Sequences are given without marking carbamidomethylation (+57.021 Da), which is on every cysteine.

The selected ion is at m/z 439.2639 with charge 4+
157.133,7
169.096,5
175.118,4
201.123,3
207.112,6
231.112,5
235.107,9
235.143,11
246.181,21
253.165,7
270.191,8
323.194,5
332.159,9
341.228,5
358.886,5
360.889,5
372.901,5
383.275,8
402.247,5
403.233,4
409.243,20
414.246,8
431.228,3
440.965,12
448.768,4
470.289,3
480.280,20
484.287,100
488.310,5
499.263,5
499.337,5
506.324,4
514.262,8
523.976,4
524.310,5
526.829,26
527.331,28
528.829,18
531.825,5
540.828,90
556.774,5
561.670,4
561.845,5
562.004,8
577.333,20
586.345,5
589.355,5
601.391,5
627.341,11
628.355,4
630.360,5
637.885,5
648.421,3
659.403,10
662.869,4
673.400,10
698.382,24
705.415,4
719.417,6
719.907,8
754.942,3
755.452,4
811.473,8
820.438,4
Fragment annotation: 484.287 b8++ | 540.828 b9++ | 698.382 b6 | 246.181 y2 | 577.333 y5 | 480.280 y4 | 409.243 y3 | 528.829 y9++ | 673.400 b12++ | 235.107 int AY | 332.159 int PAY | 383.275 int LRL | 811.473 b7 | 270.191 int LR | 514.262 int RLED | 157.133 a2 | 207.112 int AY-CO | 341.228 b3 | 531.825 b9-H2O++ | 589.355 b10++ | 323.194 b8+++ | 360.889 b9+++ | 637.885 b11++ | 169.096 int PA | 586.345 y10++ | 524.310 y13+++ 13C | 561.670 y14+++ | 523.976 y13+++ | 431.228 int PAYV
Best hit: ALRLEDLRIPPAYVK
How sure: 99%
Mods: none
Bonds covered: 12 of 14
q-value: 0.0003
Precursor neutral mass: 1753.026 Da
Order not shown by the fragments: L4-E5, V14-K15

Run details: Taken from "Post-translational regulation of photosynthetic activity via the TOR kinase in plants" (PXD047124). The specimen is from Nicotiana benthamiana. The sample: material: leaf. The proteins had been digested by trypsin. MS instrument: Q Exactive | fragmentation: HCD.